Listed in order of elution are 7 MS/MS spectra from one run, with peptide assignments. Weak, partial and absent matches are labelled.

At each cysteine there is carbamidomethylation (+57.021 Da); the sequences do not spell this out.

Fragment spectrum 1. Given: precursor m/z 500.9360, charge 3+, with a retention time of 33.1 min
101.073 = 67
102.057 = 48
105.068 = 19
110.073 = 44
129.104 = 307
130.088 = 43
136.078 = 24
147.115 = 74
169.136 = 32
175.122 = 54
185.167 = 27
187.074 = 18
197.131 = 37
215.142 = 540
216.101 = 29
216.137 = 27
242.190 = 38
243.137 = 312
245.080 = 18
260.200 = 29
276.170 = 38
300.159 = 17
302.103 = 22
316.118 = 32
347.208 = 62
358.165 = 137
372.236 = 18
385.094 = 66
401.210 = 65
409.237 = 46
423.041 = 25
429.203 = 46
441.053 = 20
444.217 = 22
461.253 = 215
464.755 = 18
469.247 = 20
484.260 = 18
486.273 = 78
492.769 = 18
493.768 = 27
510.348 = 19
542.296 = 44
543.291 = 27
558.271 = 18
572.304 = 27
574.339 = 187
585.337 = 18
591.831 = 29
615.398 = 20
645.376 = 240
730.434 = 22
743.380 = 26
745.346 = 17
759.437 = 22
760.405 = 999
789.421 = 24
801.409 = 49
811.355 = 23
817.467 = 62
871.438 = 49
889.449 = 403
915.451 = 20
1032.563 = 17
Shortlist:
  SKGNVVNPDDVVEK as its M+1 isotope	high
Peaks accounted for:
101.073 = 67 "none"
102.057 = 48 "imm E"
105.068 = 19 "none"
110.073 = 44 "none"
129.104 = 307 "y1-H2O"
130.088 = 43 "y1-NH3"
136.078 = 24 "none"
147.115 = 74 "y1"
169.136 = 32 "none"
175.122 = 54 "none"
185.167 = 27 "none"
187.074 = 18 "none"
197.131 = 37 "none"
215.142 = 540 "none"
216.101 = 29 "none"
216.137 = 27 "b2"
242.190 = 38 "none"
243.137 = 312 "none"
245.080 = 18 "none"
260.200 = 29 "none"
276.170 = 38 "none"
300.159 = 17 "none"
302.103 = 22 "none"
316.118 = 32 "none"
347.208 = 62 "none"
358.165 = 137 "none"
372.236 = 18 "none"
385.094 = 66 "none"
401.210 = 65 "y7 2+"
409.237 = 46 "none"
423.041 = 25 "none"
429.203 = 46 "none"
441.053 = 20 "none"
444.217 = 22 "none"
461.253 = 215 "none"
464.755 = 18 "none"
469.247 = 20 "b5-NH3"
484.260 = 18 "none"
486.273 = 78 "b5"
492.769 = 18 "none"
493.768 = 27 "none"
510.348 = 19 "none"
542.296 = 44 "none"
543.291 = 27 "none"
558.271 = 18 "none"
572.304 = 27 "y5-NH3"
574.339 = 187 "none"
585.337 = 18 "b6"
591.831 = 29 "none"
615.398 = 20 "none"
645.376 = 240 "none"
730.434 = 22 "none"
743.380 = 26 "none"
745.346 = 17 "none"
759.437 = 22 "none"
760.405 = 999 "none"
789.421 = 24 "none"
801.409 = 49 "y7"
811.355 = 23 "none"
817.467 = 62 "none"
871.438 = 49 "none"
889.449 = 403 "none"
915.451 = 20 "y8"
1032.563 = 17 "none"

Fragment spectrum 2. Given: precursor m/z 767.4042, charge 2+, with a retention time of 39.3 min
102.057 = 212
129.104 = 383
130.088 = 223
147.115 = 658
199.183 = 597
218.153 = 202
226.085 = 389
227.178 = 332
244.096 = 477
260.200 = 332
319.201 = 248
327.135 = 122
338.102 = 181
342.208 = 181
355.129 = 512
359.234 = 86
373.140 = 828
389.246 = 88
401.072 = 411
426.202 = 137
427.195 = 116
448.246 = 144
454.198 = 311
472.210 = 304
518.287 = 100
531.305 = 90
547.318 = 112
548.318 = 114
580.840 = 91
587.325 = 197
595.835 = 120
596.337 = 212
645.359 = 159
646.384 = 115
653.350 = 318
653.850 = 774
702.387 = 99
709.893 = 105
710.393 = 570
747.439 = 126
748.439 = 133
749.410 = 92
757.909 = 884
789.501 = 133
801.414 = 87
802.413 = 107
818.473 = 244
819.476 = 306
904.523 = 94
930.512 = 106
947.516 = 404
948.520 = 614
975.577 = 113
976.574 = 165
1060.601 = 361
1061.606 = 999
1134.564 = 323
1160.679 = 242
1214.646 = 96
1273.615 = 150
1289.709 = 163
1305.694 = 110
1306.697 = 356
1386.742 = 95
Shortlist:
  ENEVIEATKEEIK as its M+2 isotope	high
Peaks accounted for:
102.057 = 212 "a1"
129.104 = 383 "y1-H2O"
130.088 = 223 "y1-NH3"
147.115 = 658 "y1"
199.183 = 597 "none"
218.153 = 202 "none"
226.085 = 389 "b2-H2O"
227.178 = 332 "none"
244.096 = 477 "b2"
260.200 = 332 "y2"
319.201 = 248 "none"
327.135 = 122 "none"
338.102 = 181 "none"
342.208 = 181 "int(EVI)"
355.129 = 512 "b3-H2O"
359.234 = 86 "none"
373.140 = 828 "b3"
389.246 = 88 "y3"
401.072 = 411 "none"
426.202 = 137 "none"
427.195 = 116 "none"
448.246 = 144 "none"
454.198 = 311 "b4-H2O"
472.210 = 304 "b4"
518.287 = 100 "y4"
531.305 = 90 "none"
547.318 = 112 "none"
548.318 = 114 "none"
580.840 = 91 "none"
587.325 = 197 "none"
595.835 = 120 "none"
596.337 = 212 "none"
645.359 = 159 "none"
646.384 = 115 "y5"
653.350 = 318 "none"
653.850 = 774 "none"
702.387 = 99 "none"
709.893 = 105 "none"
710.393 = 570 "none"
747.439 = 126 "y6"
748.439 = 133 "y6 isotope"
749.410 = 92 "none"
757.909 = 884 "none"
789.501 = 133 "none"
801.414 = 87 "none"
802.413 = 107 "none"
818.473 = 244 "y7"
819.476 = 306 "y7 isotope"
904.523 = 94 "none"
930.512 = 106 "none"
947.516 = 404 "y8"
948.520 = 614 "y8 isotope"
975.577 = 113 "none"
976.574 = 165 "none"
1060.601 = 361 "y9"
1061.606 = 999 "y9 isotope"
1134.564 = 323 "none"
1160.679 = 242 "none"
1214.646 = 96 "none"
1273.615 = 150 "none"
1289.709 = 163 "none"
1305.694 = 110 "none"
1306.697 = 356 "none"
1386.742 = 95 "none"

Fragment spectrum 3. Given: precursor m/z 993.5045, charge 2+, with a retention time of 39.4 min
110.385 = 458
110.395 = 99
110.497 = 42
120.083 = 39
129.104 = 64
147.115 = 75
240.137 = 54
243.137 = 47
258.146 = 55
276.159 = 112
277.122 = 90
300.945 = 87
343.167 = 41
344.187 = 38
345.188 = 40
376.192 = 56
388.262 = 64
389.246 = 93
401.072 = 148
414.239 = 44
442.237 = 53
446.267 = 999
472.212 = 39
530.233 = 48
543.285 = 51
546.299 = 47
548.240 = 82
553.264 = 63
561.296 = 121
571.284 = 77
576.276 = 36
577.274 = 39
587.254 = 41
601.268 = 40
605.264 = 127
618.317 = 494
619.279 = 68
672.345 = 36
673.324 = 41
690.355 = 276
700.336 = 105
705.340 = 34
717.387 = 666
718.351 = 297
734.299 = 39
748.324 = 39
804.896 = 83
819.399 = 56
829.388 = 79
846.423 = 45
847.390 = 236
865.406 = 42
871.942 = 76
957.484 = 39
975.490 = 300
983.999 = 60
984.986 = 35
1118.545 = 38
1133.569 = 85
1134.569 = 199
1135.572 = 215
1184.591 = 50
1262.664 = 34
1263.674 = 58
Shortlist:
  LETSYQKPTVMSDDAGLK as its M+3 isotope	low
  LETSYQ[Deamidated]KPTVMSDDAGLK as its M+2 isotope	very low
Peaks accounted for under the best match:
110.385 = 458 "none"
110.395 = 99 "none"
110.497 = 42 "none"
120.083 = 39 "none"
129.104 = 64 "y1-H2O"
147.115 = 75 "y1"
240.137 = 54 "none"
243.137 = 47 "b2"
258.146 = 55 "none"
276.159 = 112 "none"
277.122 = 90 "none"
300.945 = 87 "none"
343.167 = 41 "none"
344.187 = 38 "b3"
345.188 = 40 "none"
376.192 = 56 "none"
388.262 = 64 "y4"
389.246 = 93 "none"
401.072 = 148 "none"
414.239 = 44 "none"
442.237 = 53 "none"
446.267 = 999 "none"
472.212 = 39 "none"
530.233 = 48 "none"
543.285 = 51 "none"
546.299 = 47 "none"
548.240 = 82 "none"
553.264 = 63 "none"
561.296 = 121 "none"
571.284 = 77 "none"
576.276 = 36 "b5-H2O"
577.274 = 39 "b5-H2O isotope"
587.254 = 41 "none"
601.268 = 40 "none"
605.264 = 127 "none"
618.317 = 494 "y6"
619.279 = 68 "none"
672.345 = 36 "none"
673.324 = 41 "none"
690.355 = 276 "none"
700.336 = 105 "none"
705.340 = 34 "none"
717.387 = 666 "none"
718.351 = 297 "none"
734.299 = 39 "none"
748.324 = 39 "none"
804.896 = 83 "none"
819.399 = 56 "none"
829.388 = 79 "none"
846.423 = 45 "none"
847.390 = 236 "none"
865.406 = 42 "none"
871.942 = 76 "none"
957.484 = 39 "none"
975.490 = 300 "none"
983.999 = 60 "none"
984.986 = 35 "none"
1118.545 = 38 "none"
1133.569 = 85 "y11"
1134.569 = 199 "y11 isotope"
1135.572 = 215 "y11 2nd isotope"
1184.591 = 50 "none"
1262.664 = 34 "none"
1263.674 = 58 "none"

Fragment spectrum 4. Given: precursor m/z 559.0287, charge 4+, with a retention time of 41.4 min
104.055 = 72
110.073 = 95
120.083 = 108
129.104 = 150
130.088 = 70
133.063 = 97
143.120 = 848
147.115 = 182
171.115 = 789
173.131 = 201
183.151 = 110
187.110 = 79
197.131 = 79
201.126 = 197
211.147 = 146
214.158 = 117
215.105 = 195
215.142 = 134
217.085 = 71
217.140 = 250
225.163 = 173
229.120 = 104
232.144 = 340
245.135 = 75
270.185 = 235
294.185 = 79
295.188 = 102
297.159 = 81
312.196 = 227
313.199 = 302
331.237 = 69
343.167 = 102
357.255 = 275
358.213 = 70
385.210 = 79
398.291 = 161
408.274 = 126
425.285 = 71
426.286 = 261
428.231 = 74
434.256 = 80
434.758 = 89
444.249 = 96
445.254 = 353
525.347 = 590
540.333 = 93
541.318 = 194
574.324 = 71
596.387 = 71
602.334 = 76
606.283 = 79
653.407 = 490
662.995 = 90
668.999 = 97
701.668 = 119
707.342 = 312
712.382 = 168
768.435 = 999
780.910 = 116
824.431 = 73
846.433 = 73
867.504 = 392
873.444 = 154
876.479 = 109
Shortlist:
  IDENNSHFEGIYIRPTN[Deamidated]GR	moderate
Peaks accounted for:
104.055 = 72 "none"
110.073 = 95 "imm H"
120.083 = 108 "imm F"
129.104 = 150 "none"
130.088 = 70 "none"
133.063 = 97 "none"
143.120 = 848 "none"
147.115 = 182 "none"
171.115 = 789 "none"
173.131 = 201 "none"
183.151 = 110 "none"
187.110 = 79 "none"
197.131 = 79 "none"
201.126 = 197 "a2"
211.147 = 146 "none"
214.158 = 117 "none"
215.105 = 195 "none"
215.142 = 134 "none"
217.085 = 71 "none"
217.140 = 250 "none"
225.163 = 173 "none"
229.120 = 104 "b2"
232.144 = 340 "y2"
245.135 = 75 "none"
270.185 = 235 "none"
294.185 = 79 "none"
295.188 = 102 "none"
297.159 = 81 "none"
312.196 = 227 "none"
313.199 = 302 "none"
331.237 = 69 "none"
343.167 = 102 "none"
357.255 = 275 "none"
358.213 = 70 "none"
385.210 = 79 "none"
398.291 = 161 "none"
408.274 = 126 "none"
425.285 = 71 "none"
426.286 = 261 "none"
428.231 = 74 "none"
434.256 = 80 "none"
434.758 = 89 "none"
444.249 = 96 "none"
445.254 = 353 "none"
525.347 = 590 "none"
540.333 = 93 "none"
541.318 = 194 "none"
574.324 = 71 "y10 2+"
596.387 = 71 "none"
602.334 = 76 "none"
606.283 = 79 "none"
653.407 = 490 "none"
662.995 = 90 "none"
668.999 = 97 "y17 3+"
701.668 = 119 "none"
707.342 = 312 "y18 3+"
712.382 = 168 "y12 2+"
768.435 = 999 "none"
780.910 = 116 "y13 2+"
824.431 = 73 "y14 2+"
846.433 = 73 "none"
867.504 = 392 "none"
873.444 = 154 "none"
876.479 = 109 "none"

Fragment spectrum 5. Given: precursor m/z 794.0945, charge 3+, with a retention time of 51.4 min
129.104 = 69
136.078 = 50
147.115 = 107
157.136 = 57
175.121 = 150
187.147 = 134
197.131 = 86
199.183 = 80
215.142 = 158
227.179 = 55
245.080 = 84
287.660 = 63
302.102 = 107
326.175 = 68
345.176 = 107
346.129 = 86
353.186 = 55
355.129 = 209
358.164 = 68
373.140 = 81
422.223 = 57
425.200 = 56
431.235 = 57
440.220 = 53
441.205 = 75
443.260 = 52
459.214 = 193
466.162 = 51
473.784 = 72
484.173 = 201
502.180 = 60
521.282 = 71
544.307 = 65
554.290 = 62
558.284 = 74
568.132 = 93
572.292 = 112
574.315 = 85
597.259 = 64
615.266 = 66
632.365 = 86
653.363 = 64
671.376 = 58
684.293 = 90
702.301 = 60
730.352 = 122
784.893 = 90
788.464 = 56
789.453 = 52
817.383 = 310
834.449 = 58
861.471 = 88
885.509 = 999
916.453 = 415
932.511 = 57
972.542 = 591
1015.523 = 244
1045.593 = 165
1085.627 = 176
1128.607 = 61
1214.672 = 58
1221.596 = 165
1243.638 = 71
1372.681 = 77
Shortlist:
  LGIPHNQTIAIGDNTNDLTMIK as its M+1 isotope	low
Peaks accounted for:
129.104 = 69 "y1-H2O"
136.078 = 50 "none"
147.115 = 107 "y1"
157.136 = 57 "none"
175.121 = 150 "none"
187.147 = 134 "none"
197.131 = 86 "none"
199.183 = 80 "none"
215.142 = 158 "none"
227.179 = 55 "none"
245.080 = 84 "none"
287.660 = 63 "none"
302.102 = 107 "none"
326.175 = 68 "none"
345.176 = 107 "none"
346.129 = 86 "none"
353.186 = 55 "none"
355.129 = 209 "none"
358.164 = 68 "none"
373.140 = 81 "none"
422.223 = 57 "none"
425.200 = 56 "none"
431.235 = 57 "b8 2+"
440.220 = 53 "none"
441.205 = 75 "none"
443.260 = 52 "none"
459.214 = 193 "none"
466.162 = 51 "none"
473.784 = 72 "none"
484.173 = 201 "none"
502.180 = 60 "none"
521.282 = 71 "none"
544.307 = 65 "none"
554.290 = 62 "none"
558.284 = 74 "none"
568.132 = 93 "none"
572.292 = 112 "none"
574.315 = 85 "none"
597.259 = 64 "none"
615.266 = 66 "none"
632.365 = 86 "b6"
653.363 = 64 "none"
671.376 = 58 "none"
684.293 = 90 "none"
702.301 = 60 "none"
730.352 = 122 "none"
784.893 = 90 "none"
788.464 = 56 "none"
789.453 = 52 "none"
817.383 = 310 "none"
834.449 = 58 "y7"
861.471 = 88 "b8"
885.509 = 999 "none"
916.453 = 415 "none"
932.511 = 57 "none"
972.542 = 591 "none"
1015.523 = 244 "none"
1045.593 = 165 "b10"
1085.627 = 176 "none"
1128.607 = 61 "none"
1214.672 = 58 "none"
1221.596 = 165 "y11"
1243.638 = 71 "none"
1372.681 = 77 "none"

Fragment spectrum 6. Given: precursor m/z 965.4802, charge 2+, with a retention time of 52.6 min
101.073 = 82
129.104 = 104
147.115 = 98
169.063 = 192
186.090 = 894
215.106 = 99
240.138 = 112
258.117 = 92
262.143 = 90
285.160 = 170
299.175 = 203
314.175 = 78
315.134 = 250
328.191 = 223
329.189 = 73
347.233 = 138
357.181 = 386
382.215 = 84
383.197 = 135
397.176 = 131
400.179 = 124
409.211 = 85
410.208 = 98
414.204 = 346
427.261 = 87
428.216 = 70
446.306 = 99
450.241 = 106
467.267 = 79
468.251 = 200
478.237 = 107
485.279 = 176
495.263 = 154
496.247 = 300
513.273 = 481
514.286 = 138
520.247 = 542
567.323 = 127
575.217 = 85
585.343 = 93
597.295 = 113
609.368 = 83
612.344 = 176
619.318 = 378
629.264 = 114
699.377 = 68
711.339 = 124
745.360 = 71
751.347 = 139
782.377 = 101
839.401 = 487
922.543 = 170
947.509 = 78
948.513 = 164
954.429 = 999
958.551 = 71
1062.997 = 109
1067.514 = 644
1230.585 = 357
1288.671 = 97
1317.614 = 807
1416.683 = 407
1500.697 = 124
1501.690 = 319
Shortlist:
  GQLDVVSYIN[Deamidated]GANTSFDK as its M+1 isotope	high
Peaks accounted for:
101.073 = 82 "imm Q"
129.104 = 104 "y1-H2O"
147.115 = 98 "y1"
169.063 = 192 "b2-NH3"
186.090 = 894 "b2"
215.106 = 99 "int(DV)"
240.138 = 112 "none"
258.117 = 92 "none"
262.143 = 90 "y2"
285.160 = 170 "none"
299.175 = 203 "b3"
314.175 = 78 "int(DVV)"
315.134 = 250 "none"
328.191 = 223 "int(LDV)"
329.189 = 73 "none"
347.233 = 138 "none"
357.181 = 386 "int(QLD)"
382.215 = 84 "none"
383.197 = 135 "none"
397.176 = 131 "b4-NH3"
400.179 = 124 "none"
409.211 = 85 "y3"
410.208 = 98 "none"
414.204 = 346 "b4"
427.261 = 87 "int(LDVV)"
428.216 = 70 "none"
446.306 = 99 "none"
450.241 = 106 "none"
467.267 = 79 "none"
468.251 = 200 "none"
478.237 = 107 "y4-H2O"
485.279 = 176 "a5"
495.263 = 154 "b5-H2O"
496.247 = 300 "y4"
513.273 = 481 "b5"
514.286 = 138 "none"
520.247 = 542 "none"
567.323 = 127 "none"
575.217 = 85 "none"
585.343 = 93 "none"
597.295 = 113 "y5"
609.368 = 83 "none"
612.344 = 176 "b6"
619.318 = 378 "none"
629.264 = 114 "none"
699.377 = 68 "b7"
711.339 = 124 "y6"
745.360 = 71 "none"
751.347 = 139 "none"
782.377 = 101 "y7"
839.401 = 487 "y8"
922.543 = 170 "none"
947.509 = 78 "none"
948.513 = 164 "none"
954.429 = 999 "y9"
958.551 = 71 "none"
1062.997 = 109 "none"
1067.514 = 644 "y10"
1230.585 = 357 "y11"
1288.671 = 97 "none"
1317.614 = 807 "y12"
1416.683 = 407 "y13"
1500.697 = 124 "none"
1501.690 = 319 "none"

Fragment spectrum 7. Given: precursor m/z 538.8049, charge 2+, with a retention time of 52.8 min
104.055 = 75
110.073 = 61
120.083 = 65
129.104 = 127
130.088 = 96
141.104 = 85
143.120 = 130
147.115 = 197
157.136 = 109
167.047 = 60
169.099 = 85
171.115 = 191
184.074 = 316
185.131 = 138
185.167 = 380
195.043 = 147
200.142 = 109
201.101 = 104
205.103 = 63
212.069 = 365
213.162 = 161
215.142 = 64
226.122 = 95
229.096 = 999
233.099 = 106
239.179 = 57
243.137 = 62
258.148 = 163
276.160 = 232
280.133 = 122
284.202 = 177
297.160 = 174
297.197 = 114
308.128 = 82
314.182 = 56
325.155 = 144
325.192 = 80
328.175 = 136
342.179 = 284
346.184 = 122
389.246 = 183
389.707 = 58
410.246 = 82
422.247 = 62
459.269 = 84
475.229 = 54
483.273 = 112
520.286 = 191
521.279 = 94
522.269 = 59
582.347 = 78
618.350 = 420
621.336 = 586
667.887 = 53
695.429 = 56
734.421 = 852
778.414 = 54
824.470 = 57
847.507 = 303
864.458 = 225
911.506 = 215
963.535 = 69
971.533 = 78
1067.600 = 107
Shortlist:
  NNILTMIEK as its M+1 isotope	very high
Peaks accounted for:
104.055 = 75 "imm M"
110.073 = 61 "none"
120.083 = 65 "none"
129.104 = 127 "y1-H2O"
130.088 = 96 "y1-NH3"
141.104 = 85 "none"
143.120 = 130 "none"
147.115 = 197 "y1"
157.136 = 109 "none"
167.047 = 60 "none"
169.099 = 85 "none"
171.115 = 191 "none"
184.074 = 316 "none"
185.131 = 138 "none"
185.167 = 380 "none"
195.043 = 147 "none"
200.142 = 109 "none"
201.101 = 104 "a2"
205.103 = 63 "int(TM-CO)"
212.069 = 365 "b2-NH3"
213.162 = 161 "none"
215.142 = 64 "int(LT)"
226.122 = 95 "none"
229.096 = 999 "b2"
233.099 = 106 "int(TM)"
239.179 = 57 "none"
243.137 = 62 "int(IE)"
258.148 = 163 "y2-H2O"
276.160 = 232 "y2"
280.133 = 122 "none"
284.202 = 177 "none"
297.160 = 174 "none"
297.197 = 114 "none"
308.128 = 82 "none"
314.182 = 56 "none"
325.155 = 144 "b3-NH3"
325.192 = 80 "none"
328.175 = 136 "int(LTM-H2O)"
342.179 = 284 "b3"
346.184 = 122 "int(LTM)"
389.246 = 183 "y3"
389.707 = 58 "none"
410.246 = 82 "none"
422.247 = 62 "none"
459.269 = 84 "int(ILTM)"
475.229 = 54 "int(TMIE)"
483.273 = 112 "none"
520.286 = 191 "y4"
521.279 = 94 "none"
522.269 = 59 "none"
582.347 = 78 "none"
618.350 = 420 "none"
621.336 = 586 "y5"
667.887 = 53 "none"
695.429 = 56 "none"
734.421 = 852 "y6"
778.414 = 54 "none"
824.470 = 57 "none"
847.507 = 303 "y7"
864.458 = 225 "none"
911.506 = 215 "none"
963.535 = 69 "none"
971.533 = 78 "none"
1067.600 = 107 "none"

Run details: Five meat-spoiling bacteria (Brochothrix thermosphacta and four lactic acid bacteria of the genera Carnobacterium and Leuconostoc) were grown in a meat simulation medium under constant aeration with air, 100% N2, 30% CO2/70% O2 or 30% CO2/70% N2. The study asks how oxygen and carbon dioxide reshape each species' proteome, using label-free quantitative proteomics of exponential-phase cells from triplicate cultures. Sample details: material: bacterial cells; medium: meat simulation medium; time: exponential growth phase. Proteolysis: trypsin. For these measurements the instrument was Q Exactive HF-X and fragmentation was done by HCD.